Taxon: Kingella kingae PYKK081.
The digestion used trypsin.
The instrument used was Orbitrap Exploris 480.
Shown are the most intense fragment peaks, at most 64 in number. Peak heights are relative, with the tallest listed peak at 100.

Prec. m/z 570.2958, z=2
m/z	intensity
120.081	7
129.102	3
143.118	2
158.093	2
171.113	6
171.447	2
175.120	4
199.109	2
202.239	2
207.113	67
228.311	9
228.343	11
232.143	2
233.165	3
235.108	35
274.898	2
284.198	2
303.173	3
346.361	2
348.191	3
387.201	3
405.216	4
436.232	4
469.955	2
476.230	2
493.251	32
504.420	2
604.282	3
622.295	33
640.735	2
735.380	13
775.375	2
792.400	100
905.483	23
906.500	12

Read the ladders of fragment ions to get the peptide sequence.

Charge 2+ and m/z 570.2958 put the neutral mass of the precursor at 1138.577 Da.

y ladder, read from the C-terminal end, beginning with water plus a proton (19.018):
y1 175.120: +156.102 = R
y2 232.143: +57.023 = G
y4 436.232: +204.089 = a gap that may be F + G (this step gives no order)
y5 493.251: +57.019 = G
y6 622.295: +129.044 = E
y7 735.380: +113.085 = L/I
y8 792.400: +57.020 = G
y9 905.483: +113.083 = L/I
Taking the last y ion from MH+ leaves 234.10 = a gap that may be A + Y, or F + S, or H + P (this step gives no order)

b ions read from the N-terminal end; the starting point is a proton (1.007):
b2 235.108: +234.101 = a gap that may be A + Y, or F + S, or H + P (this step gives no order)
b3 348.191: +113.083 = L/I
b4 405.216: +57.025 = G

These steps get as far as (234.101 Da)LGLEG(204.089 Da)GR, leaving the gaps open. I and L are not distinguished.

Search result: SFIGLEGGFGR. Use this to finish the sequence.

SF weighs 234.100, for the gap of 234.101.
GF weighs 204.090, for the gap of 204.089.
The whole peptide comes to 1138.577 Da, against 1138.577 measured.

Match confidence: 99%
Fragment ions:
175.12	y1
232.14	y2
436.23	y4
493.25	y5
622.30	y6
735.38	y7
792.40	y8
905.48	y9
235.11	b2
348.19	b3
405.22	b4
158.09	y1-NH3
476.23	y5-NH3
604.28	y6-H2O
775.38	y8-NH3
387.20	b4-H2O
207.11	a2
143.12	internal-IG-CO
171.11	internal-IG
284.20	internal-IGL
120.08	immonium F